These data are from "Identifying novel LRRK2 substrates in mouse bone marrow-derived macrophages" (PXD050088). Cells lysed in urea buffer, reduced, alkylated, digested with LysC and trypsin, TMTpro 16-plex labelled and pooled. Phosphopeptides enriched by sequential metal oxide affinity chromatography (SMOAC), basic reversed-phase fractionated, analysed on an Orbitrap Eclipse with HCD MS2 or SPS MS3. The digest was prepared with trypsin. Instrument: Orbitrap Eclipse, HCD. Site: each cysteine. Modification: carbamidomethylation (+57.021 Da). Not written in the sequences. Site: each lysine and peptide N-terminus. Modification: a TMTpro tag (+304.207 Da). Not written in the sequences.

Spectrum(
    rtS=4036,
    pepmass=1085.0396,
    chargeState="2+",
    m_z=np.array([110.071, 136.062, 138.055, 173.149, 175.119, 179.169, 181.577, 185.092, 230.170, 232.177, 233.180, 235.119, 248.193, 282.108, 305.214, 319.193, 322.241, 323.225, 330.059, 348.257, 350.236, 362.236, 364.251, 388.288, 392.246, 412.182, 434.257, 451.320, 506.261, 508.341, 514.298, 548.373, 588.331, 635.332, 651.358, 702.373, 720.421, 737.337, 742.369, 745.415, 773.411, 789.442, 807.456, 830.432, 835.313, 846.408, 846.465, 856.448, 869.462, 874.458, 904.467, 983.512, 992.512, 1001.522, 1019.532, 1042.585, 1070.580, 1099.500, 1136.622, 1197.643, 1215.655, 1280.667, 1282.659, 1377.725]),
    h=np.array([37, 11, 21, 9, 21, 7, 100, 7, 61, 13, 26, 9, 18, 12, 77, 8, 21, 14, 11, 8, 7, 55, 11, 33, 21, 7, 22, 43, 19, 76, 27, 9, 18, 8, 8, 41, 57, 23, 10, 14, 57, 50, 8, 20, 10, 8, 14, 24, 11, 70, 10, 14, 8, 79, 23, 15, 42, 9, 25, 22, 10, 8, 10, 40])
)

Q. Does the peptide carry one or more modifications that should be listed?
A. Yes. On the peptide: phosphorylation on S11.

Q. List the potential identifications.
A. {"GPENATPVPDS[Phospho]PDGK": 0.99}

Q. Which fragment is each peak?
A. [(305.214, "tag ion"), (362.236, "b1"), (412.182, "int. PENA"), (451.320, "y1"), (508.341, "y2"), (588.331, "b3"), (702.373, "b4"), (720.421, "y4"), (745.415, "a5"), (773.411, "b5"), (789.442, "y5-H3PO4"), (846.465, "a6"), (856.448, "b6-H2O"), (874.458, "b6"), (904.467, "y6-H3PO4"), (1001.522, "y7-H3PO4"), (1042.585, "a8"), (1070.580, "b8"), (1099.500, "y7"), (1197.643, "y9-H3PO4"), (1282.659, "b10")]

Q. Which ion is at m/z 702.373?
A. The peak at m/z 702.373 is assigned to b4, which represents the first 4 residues (GPEN), charge 1+.

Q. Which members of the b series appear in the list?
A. b1, b3, b4, b5, b6, b8 and b10.